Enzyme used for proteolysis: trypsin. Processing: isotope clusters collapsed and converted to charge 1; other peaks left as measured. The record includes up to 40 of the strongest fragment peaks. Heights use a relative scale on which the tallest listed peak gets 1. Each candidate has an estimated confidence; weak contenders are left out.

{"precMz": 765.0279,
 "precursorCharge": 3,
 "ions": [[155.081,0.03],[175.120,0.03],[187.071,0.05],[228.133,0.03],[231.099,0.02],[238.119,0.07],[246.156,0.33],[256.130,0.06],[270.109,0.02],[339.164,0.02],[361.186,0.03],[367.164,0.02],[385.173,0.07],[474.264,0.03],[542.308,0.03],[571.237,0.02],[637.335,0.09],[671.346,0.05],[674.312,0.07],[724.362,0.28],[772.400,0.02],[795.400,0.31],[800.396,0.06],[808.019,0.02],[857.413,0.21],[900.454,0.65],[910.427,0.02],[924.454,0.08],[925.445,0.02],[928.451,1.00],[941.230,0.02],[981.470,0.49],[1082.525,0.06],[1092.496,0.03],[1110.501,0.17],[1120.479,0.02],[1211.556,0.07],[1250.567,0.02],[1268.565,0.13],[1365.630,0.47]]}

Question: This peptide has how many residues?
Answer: Residue count: 22.

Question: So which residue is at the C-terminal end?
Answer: Arginine, i.e. R.

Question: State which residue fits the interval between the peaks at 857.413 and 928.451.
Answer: Gap: 71.038 | Match: alanine (A) | Residue mass: 71.037

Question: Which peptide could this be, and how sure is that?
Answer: SRLGQEEGAPGTEGEASYLDAR
Posterior probability: 0.99
Close rivals: -

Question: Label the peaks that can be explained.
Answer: 155.081 -> int. PG | 175.120 -> y1+ | 187.071 -> int. EG | 231.099 -> int. TE | 238.119 -> int. PGT-H2O | 246.156 -> y2+ | 256.130 -> int. PGT | 361.186 -> y3+ | 385.173 -> int. PGTE | 474.264 -> y4+ | 542.308 -> b5+ | 571.237 -> int. PGTEGE | 637.335 -> y5+ | 671.346 -> b6+ | 674.312 -> y13-H2O++ | 724.362 -> y6+ | 772.400 -> a7+ | 795.400 -> y7+ | 800.396 -> b7+ | 857.413 -> b8+ | 900.454 -> a9+ | 910.427 -> b9-H2O+ | 924.454 -> y8+ | 928.451 -> b9+ | 981.470 -> y9+ | 1082.525 -> b11+ | 1092.496 -> y10-H2O+ | 1110.501 -> y10+ | 1211.556 -> y11+ | 1250.567 -> y12-H2O+ | 1268.565 -> y12+ | 1365.630 -> y13+